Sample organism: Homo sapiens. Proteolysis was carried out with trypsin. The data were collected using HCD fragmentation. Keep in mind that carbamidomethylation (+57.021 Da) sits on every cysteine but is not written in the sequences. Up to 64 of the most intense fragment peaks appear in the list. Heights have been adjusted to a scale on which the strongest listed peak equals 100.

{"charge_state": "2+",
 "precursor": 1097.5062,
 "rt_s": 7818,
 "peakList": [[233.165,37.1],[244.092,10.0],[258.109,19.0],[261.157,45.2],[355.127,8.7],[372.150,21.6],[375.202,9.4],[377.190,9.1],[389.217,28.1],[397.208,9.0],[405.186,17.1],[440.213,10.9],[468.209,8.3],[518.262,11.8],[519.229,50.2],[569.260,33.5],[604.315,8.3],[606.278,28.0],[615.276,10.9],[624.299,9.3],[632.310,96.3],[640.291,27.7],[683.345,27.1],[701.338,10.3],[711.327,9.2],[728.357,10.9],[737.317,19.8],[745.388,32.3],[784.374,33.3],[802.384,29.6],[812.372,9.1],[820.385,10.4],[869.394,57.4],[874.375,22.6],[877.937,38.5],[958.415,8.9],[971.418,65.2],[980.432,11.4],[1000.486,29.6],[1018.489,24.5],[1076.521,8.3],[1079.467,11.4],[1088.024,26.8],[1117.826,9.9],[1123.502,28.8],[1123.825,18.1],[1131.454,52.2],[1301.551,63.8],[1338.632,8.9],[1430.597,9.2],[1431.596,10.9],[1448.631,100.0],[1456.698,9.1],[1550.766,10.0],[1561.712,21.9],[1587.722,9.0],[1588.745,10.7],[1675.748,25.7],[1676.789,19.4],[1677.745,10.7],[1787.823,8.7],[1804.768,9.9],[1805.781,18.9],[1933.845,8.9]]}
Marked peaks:
* 1448.631 = y12
* 632.310 = b5
* 971.418 = y8
* 1301.551 = y11
* 1131.454 = y9
* 261.157 = b2
* 233.165 = a2
* 745.388 = b6
* 389.217 = b3
* 606.278 = y5
* 1088.024 = prec-H2O++
* 1675.748 = y14
* 874.375 = y7
* 1561.712 = y13
* 372.150 = internal QEN
* 737.317 = y6
* 258.109 = internal QE
* 1805.781 = y15 M+1
* 518.262 = b4
* 1431.596 = y12-NH3
* 728.357 = b6-NH3
* 615.276 = b5-NH3
* 244.092 = internal EN
* 1804.768 = y15
* 375.202 = internal NIF
* 1430.597 = y12-H2O
* 1456.698 = b12
* 1587.722 = b13
* 958.415 = b16-NH3++
Sequence: FIQENIFGICPHMTEDNK picked at isotope +1 (fairly confident, 90%)
Mods: only the fixed ones | Elemental formula: C96H145N25O30S2 | Matched intensity: 57% | Bonds covered: 11 of 17 | Protein match: Protein disulfide-isomerase A3 (PDIA3, P30101) | Residues: 235-252 | Species: Homo sapiens | Order not fixed by the main ion series: F1-I2, G8-I9, T14-K18